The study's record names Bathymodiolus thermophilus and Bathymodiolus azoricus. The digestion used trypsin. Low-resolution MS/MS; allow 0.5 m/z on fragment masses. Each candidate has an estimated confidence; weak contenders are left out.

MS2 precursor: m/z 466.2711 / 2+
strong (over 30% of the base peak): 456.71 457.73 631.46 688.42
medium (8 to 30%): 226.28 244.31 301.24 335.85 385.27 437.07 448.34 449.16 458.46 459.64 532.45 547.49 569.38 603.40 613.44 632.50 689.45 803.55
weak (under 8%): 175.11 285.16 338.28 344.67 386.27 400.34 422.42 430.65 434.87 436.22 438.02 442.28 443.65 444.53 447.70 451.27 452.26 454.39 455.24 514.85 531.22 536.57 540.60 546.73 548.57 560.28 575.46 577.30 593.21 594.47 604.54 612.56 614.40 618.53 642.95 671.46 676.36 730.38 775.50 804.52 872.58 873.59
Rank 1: RVEFVGPK (prob. 99%)
PTMs: none
Chemical formula: C43H70N12O11
Calculated monoisotopic mass: 930.5287 Da
Precursor mass error: -1.1 ppm
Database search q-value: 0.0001
Measured neutral mass: 930.528 Da
Order taken from the database: P7-K8
Assignments:
mz,ion
244.31,y2 +PK
301.24,y3 +G
400.34,y4 +V
547.49,y5 +F
676.36,y6 +E
775.50,y7 +V
385.27,b3 +RVE
532.45,b4 +F
631.46,b5 +V
688.42,b6 +G
226.28,y2-H2O
613.44,b5-H2O
671.46,b6-NH3
603.40,a5
457.73,precursor-H2O++
386.27,b3 13C
548.57,y5 13C
632.50,b5 13C
689.45,b6 13C